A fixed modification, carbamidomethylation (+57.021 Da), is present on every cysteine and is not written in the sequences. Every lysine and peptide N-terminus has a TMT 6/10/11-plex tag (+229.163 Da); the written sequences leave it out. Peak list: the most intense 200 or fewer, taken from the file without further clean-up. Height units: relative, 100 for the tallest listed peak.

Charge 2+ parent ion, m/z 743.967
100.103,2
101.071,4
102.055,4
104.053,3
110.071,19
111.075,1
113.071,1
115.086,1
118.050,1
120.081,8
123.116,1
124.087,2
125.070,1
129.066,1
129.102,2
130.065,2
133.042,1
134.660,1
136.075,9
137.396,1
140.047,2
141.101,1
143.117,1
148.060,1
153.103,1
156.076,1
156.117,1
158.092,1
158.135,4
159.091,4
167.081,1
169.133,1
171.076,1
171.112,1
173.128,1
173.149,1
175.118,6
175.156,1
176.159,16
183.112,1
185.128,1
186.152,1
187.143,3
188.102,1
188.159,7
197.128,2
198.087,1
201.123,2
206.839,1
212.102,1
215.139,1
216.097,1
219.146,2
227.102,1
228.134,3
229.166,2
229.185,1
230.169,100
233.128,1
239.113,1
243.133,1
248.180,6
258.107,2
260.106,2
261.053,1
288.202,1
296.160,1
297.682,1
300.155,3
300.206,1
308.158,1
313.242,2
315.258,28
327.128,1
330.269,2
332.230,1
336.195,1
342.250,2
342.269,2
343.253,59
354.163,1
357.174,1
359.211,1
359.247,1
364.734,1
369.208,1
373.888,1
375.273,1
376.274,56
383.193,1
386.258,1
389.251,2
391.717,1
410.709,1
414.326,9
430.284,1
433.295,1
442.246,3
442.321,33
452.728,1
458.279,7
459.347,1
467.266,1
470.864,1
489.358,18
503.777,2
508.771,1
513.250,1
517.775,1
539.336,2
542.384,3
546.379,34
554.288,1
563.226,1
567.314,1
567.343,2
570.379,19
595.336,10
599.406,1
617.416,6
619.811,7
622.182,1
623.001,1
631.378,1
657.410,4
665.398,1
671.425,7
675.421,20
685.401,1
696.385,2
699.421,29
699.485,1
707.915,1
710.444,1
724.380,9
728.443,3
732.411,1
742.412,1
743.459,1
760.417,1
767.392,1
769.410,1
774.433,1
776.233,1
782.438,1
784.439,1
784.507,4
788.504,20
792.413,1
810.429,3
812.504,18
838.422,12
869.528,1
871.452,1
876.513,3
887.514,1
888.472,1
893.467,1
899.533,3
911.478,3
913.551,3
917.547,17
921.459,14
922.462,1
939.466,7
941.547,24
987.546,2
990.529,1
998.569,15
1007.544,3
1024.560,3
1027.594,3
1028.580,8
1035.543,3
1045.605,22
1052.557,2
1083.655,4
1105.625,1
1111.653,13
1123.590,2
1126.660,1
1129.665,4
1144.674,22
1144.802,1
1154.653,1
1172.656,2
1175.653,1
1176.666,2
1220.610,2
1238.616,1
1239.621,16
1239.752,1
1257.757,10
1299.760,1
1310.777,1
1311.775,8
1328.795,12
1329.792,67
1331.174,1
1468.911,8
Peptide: LVQELEGLK
Confidence: 0.99
Next best: nothing close
Modified residues: only the fixed ones
Molecular formula: C62[13C]8H121N13[15N]2O19
Explained intensity: 58%
Protein match: RanBD1 domain-containing protein (NEMVEDRAFT_v1g185023, A7S303)
Protein positions: 171-179
Organism: Nematostella vectensis
Measured neutral mass: 1485.919 Da
Labelled peaks: [(101.07, "Q immonium"), (102.06, "E immonium"), (143.12, "int. GL-CO"), (171.11, "int. GL"), (215.14, "int. EL-CO"), (228.13, "int. VQ"), (230.17, "intact tag"), (243.13, "int. EL"), (258.11, "int. QE"), (300.16, "int. LEG"), (315.26, "a1"), (343.25, "b1"), (357.17, "int. VQE"), (359.25, "y1-NH3"), (376.27, "y1"), (414.33, "a2"), (442.32, "b2"), (489.36, "y2"), (542.38, "a3"), (546.38, "y3"), (570.38, "b3"), (657.41, "y4-H2O"), (671.43, "a4"), (675.42, "y4"), (699.42, "b4"), (784.51, "a5"), (788.50, "y5"), (812.50, "b5"), (899.53, "y6-H2O"), (913.55, "a6"), (917.55, "y6"), (941.55, "b6"), (998.57, "b7"), (1027.59, "y7-H2O"), (1028.58, "y7-NH3"), (1045.61, "y7"), (1083.66, "a8"), (1111.65, "b8"), (1126.66, "y8-H2O"), (1144.67, "y8")]

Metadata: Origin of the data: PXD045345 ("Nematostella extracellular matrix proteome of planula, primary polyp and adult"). Biological source: Nematostella vectensis. Conditions of this sample: material: decellularized mesoglea (extracellular matrix). Digest: trypsin. Data were collected on Q Exactive.